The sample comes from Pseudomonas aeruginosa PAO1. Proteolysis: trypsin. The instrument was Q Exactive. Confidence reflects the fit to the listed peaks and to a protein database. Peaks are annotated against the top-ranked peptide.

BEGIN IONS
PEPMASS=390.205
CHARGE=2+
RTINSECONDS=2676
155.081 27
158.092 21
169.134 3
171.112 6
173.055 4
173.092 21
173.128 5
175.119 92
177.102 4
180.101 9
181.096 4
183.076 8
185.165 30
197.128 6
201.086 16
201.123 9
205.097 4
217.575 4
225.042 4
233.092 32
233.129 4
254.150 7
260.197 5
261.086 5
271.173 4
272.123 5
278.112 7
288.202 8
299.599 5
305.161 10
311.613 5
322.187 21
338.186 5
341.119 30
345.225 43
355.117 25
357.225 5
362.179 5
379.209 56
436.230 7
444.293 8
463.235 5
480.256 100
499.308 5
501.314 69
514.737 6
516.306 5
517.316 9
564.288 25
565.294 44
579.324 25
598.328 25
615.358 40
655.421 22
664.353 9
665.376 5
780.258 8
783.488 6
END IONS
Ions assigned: 175.119 is y1 +R, 322.187 is y2 +F, 379.209 is y3 +G, 480.256 is y4 +T, 579.324 is y5 +V, 201.086 is b2 +EA, 158.092 is y1-17, 305.161 is y2-17, 362.179 is y3-17, 183.076 is b2-18, 173.092 is a2
Top hit: EAVTGFR
Assignment confidence: high
Modified residues: none | Chemical formula: C34H54N10O11 | Monoisotopic mass: 778.3974 Da | Bonds covered: 5 of 6 | Organism: Pseudomonas aeruginosa | Measured neutral mass: 778.395 Da | Stretches of unproven order: E1-A2